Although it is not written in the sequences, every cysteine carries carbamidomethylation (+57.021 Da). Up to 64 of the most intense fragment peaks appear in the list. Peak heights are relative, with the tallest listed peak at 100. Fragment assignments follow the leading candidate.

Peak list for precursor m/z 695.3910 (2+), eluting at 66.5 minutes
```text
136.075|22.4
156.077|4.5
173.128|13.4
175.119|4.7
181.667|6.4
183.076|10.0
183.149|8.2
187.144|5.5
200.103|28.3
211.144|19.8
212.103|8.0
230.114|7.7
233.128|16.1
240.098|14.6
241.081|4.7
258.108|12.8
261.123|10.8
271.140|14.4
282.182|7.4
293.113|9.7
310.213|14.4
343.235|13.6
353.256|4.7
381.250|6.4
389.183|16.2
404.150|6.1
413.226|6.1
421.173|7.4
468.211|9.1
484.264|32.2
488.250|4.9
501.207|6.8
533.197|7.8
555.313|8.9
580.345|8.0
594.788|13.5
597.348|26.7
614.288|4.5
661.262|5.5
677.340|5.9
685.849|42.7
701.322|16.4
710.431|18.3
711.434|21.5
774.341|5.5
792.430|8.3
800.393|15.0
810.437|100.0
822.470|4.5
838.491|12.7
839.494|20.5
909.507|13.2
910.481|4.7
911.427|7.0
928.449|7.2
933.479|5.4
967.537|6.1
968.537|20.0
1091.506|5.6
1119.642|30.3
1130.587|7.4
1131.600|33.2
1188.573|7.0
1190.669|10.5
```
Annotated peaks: {"183.076": "b2-NH3", "200.103": "b2", "271.140": "b3", "282.182": "APL internal", "310.213": "PLV internal", "343.235": "y3", "381.250": "APLV internal", "468.211": "PGTPD internal", "555.313": "y5", "580.345": "b6", "792.430": "y8-H2O", "810.437": "y8", "909.507": "y9", "1119.642": "y11", "1190.669": "y12"}
Best candidate: AQAPLVPGTPDPVK
Probability: 0.90
Also possible: none found
Mods: none
Formula: C63H104N16O19
Calculated mass: 1388.7664 Da
Mass error: +0.8 ppm
Share of listed intensity explained: 33%
Bonds covered: 6 of 13
From protein: Biotin-dependent acyl-coenzyme A carboxylase alpha3 subunit (accA3, P96890)
Protein positions: 136-149
Species: Mycobacterium tuberculosis
Precursor neutral mass: 1388.767 Da
Residues whose order the peaks leave open: A1-Q2, P4-L5, P7-T9, P10-D11, P12-K14

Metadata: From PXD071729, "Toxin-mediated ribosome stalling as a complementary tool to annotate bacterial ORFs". Taxon: Mycobacterium tuberculosis H37Rv. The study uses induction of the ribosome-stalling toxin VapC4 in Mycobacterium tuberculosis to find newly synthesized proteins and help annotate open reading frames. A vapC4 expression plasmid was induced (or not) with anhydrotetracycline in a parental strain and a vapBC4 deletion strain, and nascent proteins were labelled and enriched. Digestion of the proteins employed trypsin. Analysis was carried out on Orbitrap Eclipse.